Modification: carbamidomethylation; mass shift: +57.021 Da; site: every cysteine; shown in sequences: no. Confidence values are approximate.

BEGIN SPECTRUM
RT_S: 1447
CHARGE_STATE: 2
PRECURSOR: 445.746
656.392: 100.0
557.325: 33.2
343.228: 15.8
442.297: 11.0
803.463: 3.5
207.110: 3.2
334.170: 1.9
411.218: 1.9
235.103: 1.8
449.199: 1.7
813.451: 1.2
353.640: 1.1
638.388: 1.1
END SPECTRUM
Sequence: SFVDVPVK (0.99)
Molecular formula: C42H67N9O12; Intensity explained: 99%; Protein match: Glycolipid transfer protein domain-containing protein (PDIGIT_LOCUS157, A0A9W4TZ33); Taxon: Periconia digitata; Residues the ladder does not order: P6-K8
Fragment ions: 343.228 y3, 442.297 y4, 557.325 y5, 656.392 y6, 803.463 y7, 235.103 b2, 334.170 b3, 449.199 b4, 638.388 y6-H2O, 207.110 a2, 411.218 internal VDVP

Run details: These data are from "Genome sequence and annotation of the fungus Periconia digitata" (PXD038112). Species of origin: Periconia digitata. Experimental condition: strain: Y3 (CNCM I-4278); material: mycelium. Enzyme: trypsin. Analysis was carried out on timsTOF Pro.